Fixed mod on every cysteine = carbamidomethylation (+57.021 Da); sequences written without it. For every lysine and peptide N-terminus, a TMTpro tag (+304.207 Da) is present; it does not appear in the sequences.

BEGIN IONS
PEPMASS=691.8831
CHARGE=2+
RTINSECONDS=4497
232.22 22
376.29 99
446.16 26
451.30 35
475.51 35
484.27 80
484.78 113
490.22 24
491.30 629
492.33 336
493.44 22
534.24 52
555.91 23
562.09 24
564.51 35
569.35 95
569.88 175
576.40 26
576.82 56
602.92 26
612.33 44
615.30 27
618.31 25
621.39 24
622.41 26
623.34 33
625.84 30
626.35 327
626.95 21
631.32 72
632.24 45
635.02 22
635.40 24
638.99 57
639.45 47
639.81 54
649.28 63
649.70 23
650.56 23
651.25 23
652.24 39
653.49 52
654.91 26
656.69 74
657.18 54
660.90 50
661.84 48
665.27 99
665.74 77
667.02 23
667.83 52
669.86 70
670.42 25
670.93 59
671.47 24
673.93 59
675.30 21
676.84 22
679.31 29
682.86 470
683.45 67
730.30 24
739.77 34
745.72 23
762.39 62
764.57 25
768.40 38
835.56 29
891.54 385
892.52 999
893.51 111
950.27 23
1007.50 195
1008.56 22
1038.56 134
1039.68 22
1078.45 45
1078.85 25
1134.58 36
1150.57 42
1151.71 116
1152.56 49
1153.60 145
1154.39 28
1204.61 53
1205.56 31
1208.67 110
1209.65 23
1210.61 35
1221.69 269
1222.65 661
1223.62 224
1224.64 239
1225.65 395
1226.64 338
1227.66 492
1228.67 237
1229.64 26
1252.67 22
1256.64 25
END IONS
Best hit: ADGTLEFLGR, confident
Modified residues: only the fixed ones
Calculated mass: 1381.7526 Da
Error: -0.7 ppm
Cleavages seen: 9 of 9
From protein: Siderophore biosynthesis non-ribosomal peptide synthetase modules (KY5_3423, A0A291Q9R1)
Residues: 859-868
Organism: Streptomyces formicae
Measured neutral mass: 1381.752 Da
Interpreted peaks:
mz,ion
232.22,y2
376.29,b1
491.30,b2
492.33,y4
493.44,y4 isotope
631.32,b4-H2O
649.28,b4
682.86,parent-H2O++
762.39,b5
835.56,y7
891.54,b6
892.52,y8
893.51,y8 isotope
1007.50,y9
1008.56,y9 isotope
1038.56,b7
1039.68,b7 isotope
1151.71,b8
1152.56,b8 isotope
1208.67,b9
1209.65,b9 isotope

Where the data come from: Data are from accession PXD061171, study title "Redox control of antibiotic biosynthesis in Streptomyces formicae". The origin of the sample is Streptomyces formicae. Proteolysis was carried out with trypsin. Mass spectrometer: Orbitrap Eclipse. Fragmentation method: CID. Expect fragment mass errors of up to 0.5 m/z.